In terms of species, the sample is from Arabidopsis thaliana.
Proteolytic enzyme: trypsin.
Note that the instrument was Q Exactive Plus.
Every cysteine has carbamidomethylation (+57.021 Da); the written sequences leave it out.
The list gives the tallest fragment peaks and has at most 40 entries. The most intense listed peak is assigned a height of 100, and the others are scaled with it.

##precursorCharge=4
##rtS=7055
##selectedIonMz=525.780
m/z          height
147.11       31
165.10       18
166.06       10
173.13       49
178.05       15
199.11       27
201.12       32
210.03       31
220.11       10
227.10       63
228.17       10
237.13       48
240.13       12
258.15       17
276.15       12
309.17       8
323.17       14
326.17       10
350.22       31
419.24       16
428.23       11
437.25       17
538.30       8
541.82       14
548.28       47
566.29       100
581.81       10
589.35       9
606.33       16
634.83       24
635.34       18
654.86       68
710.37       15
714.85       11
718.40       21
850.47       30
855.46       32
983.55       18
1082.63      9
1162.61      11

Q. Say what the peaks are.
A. y1 (147.11) | y2 (276.15) | y5 (589.35) | y6 (718.40) | y7 (855.46) | y7++ (428.23) | y8 (983.55) | y9 (1082.63) | y9++ (541.82) | y10++ (606.33) | y11++ (654.86) | b2 (237.13) | b3 (350.22) | b4 (437.25) | b5 (566.29) | y2-H2O (258.15) | y12-H2O++ (710.37) | b4-H2O (419.24) | b5-H2O (548.28) | b6-H2O++ (323.17) | a5 (538.30) | int(IS-CO) (173.13) | int(EP-CO) (199.11) | int(IS) (201.12) | int(EP) (227.10) | int(VK) (228.17) | int(PEV) (326.17)

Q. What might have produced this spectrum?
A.
1. VHISEPEPEVKHESLLEK 0.99

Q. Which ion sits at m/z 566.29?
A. The ion b5 gives the peak at m/z 566.29; it corresponds to the first 5 residues (VHISE), charge 1+.

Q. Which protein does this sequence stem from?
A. Dehydrin ERD14 (ERD14, P42763), residues 56 to 73.